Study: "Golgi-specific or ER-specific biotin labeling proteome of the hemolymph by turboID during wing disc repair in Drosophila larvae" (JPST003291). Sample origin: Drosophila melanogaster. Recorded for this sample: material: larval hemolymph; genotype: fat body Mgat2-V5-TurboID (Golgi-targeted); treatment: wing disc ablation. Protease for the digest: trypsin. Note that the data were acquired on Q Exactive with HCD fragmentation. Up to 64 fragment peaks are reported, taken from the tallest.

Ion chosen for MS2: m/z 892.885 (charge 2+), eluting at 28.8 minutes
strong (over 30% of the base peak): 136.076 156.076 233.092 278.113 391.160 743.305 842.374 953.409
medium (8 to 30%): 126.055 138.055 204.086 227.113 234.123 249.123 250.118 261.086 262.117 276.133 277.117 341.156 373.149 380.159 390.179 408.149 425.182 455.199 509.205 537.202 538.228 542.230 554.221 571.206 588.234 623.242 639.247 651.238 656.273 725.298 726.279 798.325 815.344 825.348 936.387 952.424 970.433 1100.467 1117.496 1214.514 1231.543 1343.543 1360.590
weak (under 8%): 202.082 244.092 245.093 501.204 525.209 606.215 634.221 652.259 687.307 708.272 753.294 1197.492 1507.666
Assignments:
mz,ion
278.11,b2
743.31,y7
136.08,Imm-Y
842.37,y8
156.08,y1
953.41,y9-NH3
391.16,internal-NFE
656.27,y6
726.28,y7-NH3
542.23,y5
425.18,b3
1117.50,y10
277.12,internal-FE
1231.54,y11
261.09,b2-NH3
262.12,internal-NF
455.20,y4
234.12,internal-NF-CO
227.11,y2
651.24,b5-NH3
970.43,y9
341.16,y3
825.35,y8-NH3
1360.59,y12
250.12,a2
373.15,internal-NFE-H2O
1214.51,y11-NH3
639.25,y6-NH3
725.30,y7-H2O
554.22,b4
952.42,y9-H2O
249.12,internal-FE-CO
390.18,internal-NFQ
276.13,internal-FQ
1100.47,y10-NH3
537.20,b4-NH3
538.23,internal-FENF
1507.67,y13
202.08,internal-SN
244.09,internal-EN
525.21,y5-NH3
Rank 1: YNFENFQVSNSNNAH
How sure: confident, 99%
PTMs: none | Elemental formula: C77H105N23O27 | Explained intensity: 78% | Backbone bonds with an ion: 13 of 14 | Source protein: Apolipophorins (apolpp, Q9V496) | Position in protein: 1126-1140 | Taxon: Drosophila melanogaster | Precursor neutral mass: 1783.755 Da | Order not shown by the fragments: Y1-N2